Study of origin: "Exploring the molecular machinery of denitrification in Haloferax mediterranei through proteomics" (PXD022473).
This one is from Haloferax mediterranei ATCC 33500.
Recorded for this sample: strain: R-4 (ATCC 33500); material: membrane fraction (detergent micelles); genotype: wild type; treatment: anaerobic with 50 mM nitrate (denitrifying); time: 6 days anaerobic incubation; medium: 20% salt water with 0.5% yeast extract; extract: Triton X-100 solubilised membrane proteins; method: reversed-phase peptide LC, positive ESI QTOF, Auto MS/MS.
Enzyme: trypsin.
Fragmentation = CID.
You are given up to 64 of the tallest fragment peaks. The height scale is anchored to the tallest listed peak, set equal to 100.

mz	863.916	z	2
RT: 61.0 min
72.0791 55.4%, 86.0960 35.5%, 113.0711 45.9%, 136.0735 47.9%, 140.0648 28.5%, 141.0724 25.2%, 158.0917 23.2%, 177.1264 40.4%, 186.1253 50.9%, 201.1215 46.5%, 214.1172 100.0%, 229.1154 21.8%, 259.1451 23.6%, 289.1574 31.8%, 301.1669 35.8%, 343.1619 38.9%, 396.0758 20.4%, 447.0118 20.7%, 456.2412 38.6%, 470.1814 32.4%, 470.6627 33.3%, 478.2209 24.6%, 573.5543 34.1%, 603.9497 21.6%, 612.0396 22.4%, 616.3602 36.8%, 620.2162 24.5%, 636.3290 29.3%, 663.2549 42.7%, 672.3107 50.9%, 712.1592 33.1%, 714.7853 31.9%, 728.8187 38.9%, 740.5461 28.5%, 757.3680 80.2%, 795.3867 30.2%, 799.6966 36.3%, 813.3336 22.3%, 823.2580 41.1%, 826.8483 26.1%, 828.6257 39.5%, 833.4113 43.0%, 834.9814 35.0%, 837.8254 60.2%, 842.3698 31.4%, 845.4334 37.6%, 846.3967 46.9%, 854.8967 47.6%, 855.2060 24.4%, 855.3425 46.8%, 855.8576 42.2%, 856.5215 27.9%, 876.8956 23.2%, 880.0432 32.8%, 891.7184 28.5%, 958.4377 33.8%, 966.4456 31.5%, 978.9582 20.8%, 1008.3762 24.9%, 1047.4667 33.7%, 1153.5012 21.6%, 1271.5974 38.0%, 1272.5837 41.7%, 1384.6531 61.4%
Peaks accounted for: none
Match: not identified
Measured neutral mass: 1725.817 Da